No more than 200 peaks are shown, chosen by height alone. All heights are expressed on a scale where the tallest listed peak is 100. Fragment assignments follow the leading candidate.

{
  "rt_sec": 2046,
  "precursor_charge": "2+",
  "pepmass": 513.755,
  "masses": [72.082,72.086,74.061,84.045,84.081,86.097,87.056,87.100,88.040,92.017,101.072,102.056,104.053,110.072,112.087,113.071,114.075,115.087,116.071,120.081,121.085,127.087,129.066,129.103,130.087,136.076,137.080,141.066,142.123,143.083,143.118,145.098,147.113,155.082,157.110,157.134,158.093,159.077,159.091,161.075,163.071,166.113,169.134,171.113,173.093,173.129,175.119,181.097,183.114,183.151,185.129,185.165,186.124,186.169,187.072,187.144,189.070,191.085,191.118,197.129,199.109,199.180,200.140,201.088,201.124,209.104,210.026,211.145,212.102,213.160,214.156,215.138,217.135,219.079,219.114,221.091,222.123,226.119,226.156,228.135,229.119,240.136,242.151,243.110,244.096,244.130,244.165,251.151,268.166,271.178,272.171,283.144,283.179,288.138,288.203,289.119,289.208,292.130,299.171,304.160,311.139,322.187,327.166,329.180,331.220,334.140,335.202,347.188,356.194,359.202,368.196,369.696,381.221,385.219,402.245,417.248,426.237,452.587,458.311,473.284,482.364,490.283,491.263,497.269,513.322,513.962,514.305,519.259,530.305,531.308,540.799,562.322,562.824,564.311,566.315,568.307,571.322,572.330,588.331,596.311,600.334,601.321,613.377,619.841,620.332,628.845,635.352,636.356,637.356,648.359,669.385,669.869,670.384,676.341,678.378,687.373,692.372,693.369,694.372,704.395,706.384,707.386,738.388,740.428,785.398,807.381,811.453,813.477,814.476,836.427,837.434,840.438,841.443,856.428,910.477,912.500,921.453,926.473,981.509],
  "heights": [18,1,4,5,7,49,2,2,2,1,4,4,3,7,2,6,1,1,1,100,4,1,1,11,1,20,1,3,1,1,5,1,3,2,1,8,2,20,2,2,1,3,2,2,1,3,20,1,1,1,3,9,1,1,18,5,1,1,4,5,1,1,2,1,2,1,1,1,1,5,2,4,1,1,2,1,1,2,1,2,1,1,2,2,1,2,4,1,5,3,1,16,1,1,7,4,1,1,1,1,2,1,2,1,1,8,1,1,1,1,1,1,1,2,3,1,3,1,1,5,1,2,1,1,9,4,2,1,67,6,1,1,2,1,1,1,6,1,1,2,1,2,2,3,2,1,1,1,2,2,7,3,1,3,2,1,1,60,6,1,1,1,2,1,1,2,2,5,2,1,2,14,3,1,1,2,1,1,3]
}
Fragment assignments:
immonium L/I 86.097
immonium N 87.056
immonium L/I isotope 87.100
a1 88.040
internal-GA-CO 101.072
immonium R-NH3 112.087
immonium F 120.081
immonium F isotope 121.085
internal-GA 129.066
immonium Y 136.076
immonium Y isotope 137.080
y1-H2O 157.110
y1-NH3 158.093
a2 159.077
y1 175.119
b2 187.072
internal-AF-CO 191.118
internal-NL-CO 200.140
internal-AF 219.114
internal-YG 221.091
internal-NL 228.135
internal-GAN 243.110
y2-NH3 271.178
internal-FY-CO 283.144
y2 288.203
y2 isotope 289.208
internal-YGA 292.130
internal-ANL 299.171
internal-FY 311.139
b3 334.140
y6 2+ 347.188
internal-GANL 356.194
y3-NH3 385.219
y3 402.245
y4 473.284
y5 530.305
y5 isotope 531.308
y6-NH3 676.341
y6 693.369
y6 isotope 694.372
y7 840.438
y7 isotope 841.443
Proposed peptides:
#1 DAFYGANLR (almost certain)
Modifications: none | Backbone bonds with an ion: 7 of 8 | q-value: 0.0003 | Neutral mass: 1025.495 Da | Stretches of unproven order: D1-A2
Looks chimeric with: MSIQVAATHLESPR [z=3] - b2 219.079, y2 272.171, y3 359.202, y6 738.388, y8 910.477, y9 981.509

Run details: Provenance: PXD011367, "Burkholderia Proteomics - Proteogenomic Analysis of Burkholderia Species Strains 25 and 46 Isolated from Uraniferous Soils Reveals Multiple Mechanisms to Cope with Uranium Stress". The biological source of the sample is Burkholderia sp. H5.7(2011). Sample details: strain: SRS-46; genome: SAMN08567954; material: cells; treatment: untreated (no uranium); dose: 0 µM uranium; time: 1 day; medium: 4 M medium with 0.04% yeast extract. Digestion protease: trypsin. The instrument used was Q Exactive.